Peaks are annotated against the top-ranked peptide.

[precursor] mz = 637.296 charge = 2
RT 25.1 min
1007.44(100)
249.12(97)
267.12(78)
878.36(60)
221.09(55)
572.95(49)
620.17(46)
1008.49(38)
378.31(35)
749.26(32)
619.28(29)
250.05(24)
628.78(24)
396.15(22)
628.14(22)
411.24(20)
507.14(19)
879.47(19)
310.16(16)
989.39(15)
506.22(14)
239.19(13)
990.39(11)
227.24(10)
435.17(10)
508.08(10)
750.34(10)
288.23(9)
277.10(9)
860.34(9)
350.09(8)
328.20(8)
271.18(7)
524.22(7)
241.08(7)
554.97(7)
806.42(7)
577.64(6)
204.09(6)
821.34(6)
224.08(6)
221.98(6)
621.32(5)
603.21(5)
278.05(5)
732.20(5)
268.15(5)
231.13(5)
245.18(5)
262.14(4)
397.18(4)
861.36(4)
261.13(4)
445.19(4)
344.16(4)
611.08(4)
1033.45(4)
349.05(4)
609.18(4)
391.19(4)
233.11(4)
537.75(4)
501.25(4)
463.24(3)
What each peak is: 288.23 y2, 435.17 y3, 506.22 y4, 620.17 y5, 749.26 y6, 878.36 y7, 1007.44 y8, 572.95 y9^2+, 267.12 b2, 396.15 b3, 271.18 y2-NH3, 603.21 y5-NH3, 732.20 y6-NH3, 860.34 y7-H2O, 989.39 y8-H2O, 249.12 b2-H2O, 507.14 b4-H2O, 821.34 b7-H2O, 239.19 a2, 628.14 parent-H2O^2+, 397.18 b3 iso1, 621.32 y5 iso1, 750.34 y6 iso1, 879.47 y7 iso1, 1008.49 y8 iso1
Best match: EHEEENAFLR
Certainty: high, 99%
Modified residues: none
Chemical formula: C54H80N16O20
Backbone bonds with an ion: 8 of 9
Species: Bacillus subtilis
Neutral mass: 1272.577 Da
Residues whose order the peaks leave open: L9-R10

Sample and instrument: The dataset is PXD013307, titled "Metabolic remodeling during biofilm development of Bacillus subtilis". The sample analysed here came from Bacillus subtilis subsp. subtilis NCIB 3610 = ATCC 6051 = DSM 10. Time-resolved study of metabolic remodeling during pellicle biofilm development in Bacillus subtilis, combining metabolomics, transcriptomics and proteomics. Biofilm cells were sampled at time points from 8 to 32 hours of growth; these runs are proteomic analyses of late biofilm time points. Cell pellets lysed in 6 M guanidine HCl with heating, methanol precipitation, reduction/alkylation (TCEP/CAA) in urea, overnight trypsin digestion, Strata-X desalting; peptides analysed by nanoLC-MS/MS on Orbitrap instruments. Experimental condition: strain: NCIB 3610; material: pellicle biofilm cells; time: 32 h. Proteins were proteolysed with trypsin. How were the ions fragmented? By HCD. Fragment masses are of low resolution, good to about 0.5 m/z.